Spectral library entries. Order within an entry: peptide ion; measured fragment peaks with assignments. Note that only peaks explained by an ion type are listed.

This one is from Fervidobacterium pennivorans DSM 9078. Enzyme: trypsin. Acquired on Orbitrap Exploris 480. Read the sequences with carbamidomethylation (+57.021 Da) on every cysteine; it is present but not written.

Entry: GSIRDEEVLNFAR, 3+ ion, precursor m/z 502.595
[
120.0806: 0.54 "F immonium"
175.1189: 0.41 "y1"
240.1355: 0.08 "b3-H2O"
246.1560: 0.08 "y2"
258.1448: 0.12 "b3"
393.2246: 0.24 "y3"
490.2406: 0.16 "y4-NH3"
507.2664: 0.83 "y4"
620.3525: 0.53 "y5"
658.3173: 0.17 "b6"
719.4127: 0.14 "y6"
759.3643: 0.15 "a7"
787.3567: 1.00 "b7"
858.4274: 0.12 "a8"
886.4242: 0.44 "b8"
]
Match confidence: 0.99

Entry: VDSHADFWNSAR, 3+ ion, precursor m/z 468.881
[
120.0806: 0.82 "F immonium"
129.1132: 0.05 "R immonium"
158.0928: 0.08 "y1-NH3"
159.0913: 1.00 "W immonium"
175.1190: 0.29 "y1"
187.1075: 0.06 "a2"
246.1558: 0.09 "y2"
308.6459: 0.06 "y5-NH3²⁺"
324.1294: 0.07 "internal HAD"
333.1877: 0.33 "y3"
430.2043: 0.17 "y4-NH3"
447.2303: 0.84 "y4"
510.2313: 0.04 "b5"
543.7423: 0.04 "y9-NH3²⁺"
616.2798: 0.06 "y5-NH3"
633.3107: 0.15 "y5"
644.7673: 0.05 "y11-NH3²⁺"
744.3308: 0.10 "a7"
763.3587: 0.04 "y6-NH3"
772.3248: 0.16 "b7"
780.3784: 0.08 "y6"
878.3815: 0.05 "y7-NH3"
895.4088: 0.10 "y7"
949.4189: 0.05 "y8-NH3"
966.4356: 0.17 "y8"
]
Match confidence: 0.99

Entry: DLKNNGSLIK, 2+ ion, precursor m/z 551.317
[
129.1021: 1.00 "y1-H2O"
130.0863: 0.19 "y1-NH3"
147.1127: 0.33 "y1"
201.1231: 0.31 "a2"
229.1176: 0.03 "b2"
240.1340: 0.05 "internal GSL-H2O"
242.1862: 0.04 "y2-H2O"
258.1444: 0.04 "internal GSL"
260.1967: 0.09 "y2"
339.2044: 0.02 "b3-H2O"
372.1862: 0.01 "internal NGSL"
373.1471: 0.02 "internal NNGS"
373.2806: 0.02 "y3"
428.7469: 0.05 "y8-NH3²⁺"
437.2616: 0.18 "y8²⁺"
454.2310: 0.01 "b4-NH3"
471.2575: 0.02 "b4"
493.7998: 0.12 "y9²⁺"
517.3356: 0.04 "y5"
542.3150: 0.02 "precursor-H2O²⁺"
542.8055: 0.06 "precursor-NH3²⁺"
631.3774: 0.08 "y6"
711.3456: 0.03 "b7-H2O"
712.3314: 0.03 "b7-NH3"
727.4097: 0.06 "y7-H2O"
728.3996: 0.06 "y7-NH3"
729.3583: 0.04 "b7"
745.4197: 0.38 "y7"
814.4443: 0.02 "a8"
824.4326: 0.02 "b8-H2O"
825.4165: 0.04 "b8-NH3"
842.4358: 0.04 "b8"
855.5040: 0.01 "y8-H2O"
856.4883: 0.03 "y8-NH3"
873.5142: 0.16 "y8"
955.5248: 0.01 "b9"
]
Match confidence: 0.99

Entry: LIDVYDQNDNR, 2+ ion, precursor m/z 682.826
[
136.0758: 0.18 "Y immonium"
175.1194: 0.14 "y1"
187.1079: 0.16 "internal DV-CO"
199.1804: 0.99 "a2"
215.1021: 0.05 "internal DV"
227.1758: 0.27 "b2"
229.1178: 0.06 "internal ID"
272.1364: 0.04 "y2-NH3"
289.1612: 0.24 "y2"
342.2017: 0.50 "b3"
413.2756: 0.07 "a4"
441.2723: 0.03 "b4"
518.2318: 0.05 "y4"
629.2631: 0.07 "y5-NH3"
646.2888: 0.30 "y5"
744.2914: 0.04 "y6-NH3"
761.3149: 0.30 "y6"
907.3445: 0.04 "y7-NH3"
924.3795: 0.76 "y7"
1023.4506: 0.26 "y8"
1121.4510: 0.09 "y9-NH3"
1138.4747: 1.00 "y9"
1251.5624: 0.04 "y10"
]
Match confidence: 0.99